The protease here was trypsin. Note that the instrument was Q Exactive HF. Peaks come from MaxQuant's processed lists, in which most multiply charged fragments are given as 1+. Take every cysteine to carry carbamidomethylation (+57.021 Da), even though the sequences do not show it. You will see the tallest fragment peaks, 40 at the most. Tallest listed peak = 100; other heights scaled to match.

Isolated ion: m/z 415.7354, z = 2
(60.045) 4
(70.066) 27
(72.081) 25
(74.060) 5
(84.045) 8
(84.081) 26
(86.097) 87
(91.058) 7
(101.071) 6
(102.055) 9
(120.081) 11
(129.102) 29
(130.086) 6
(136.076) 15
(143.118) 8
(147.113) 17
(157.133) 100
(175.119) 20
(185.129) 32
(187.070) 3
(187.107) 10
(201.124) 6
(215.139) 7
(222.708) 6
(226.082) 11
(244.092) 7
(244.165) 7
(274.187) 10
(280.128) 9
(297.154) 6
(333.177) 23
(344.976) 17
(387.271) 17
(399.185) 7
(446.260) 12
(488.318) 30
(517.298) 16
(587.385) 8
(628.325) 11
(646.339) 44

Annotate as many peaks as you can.
84.05	immonium E-H2O
84.08	immonium K-NH3
86.10	immonium L/I
102.06	immonium E
129.10	y1-H2O
130.09	y1-NH3
147.11	y1
157.13	a2
185.13	b2
187.07	internal GE
333.18	y3
446.26	y4
517.30	y5
628.33	y6-H2O
646.34	y6

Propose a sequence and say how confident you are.
ALEALGEK, high

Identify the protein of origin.
Biotin carboxylase (BJF96_g3229, A0AA44WMY0), residues 1209 to 1216; number of other genes with the same peptide: 1.

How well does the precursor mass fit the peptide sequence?
Taking 415.7345 as the calculated m/z, the error equals +2.1 ppm.

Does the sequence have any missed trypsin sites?
None present.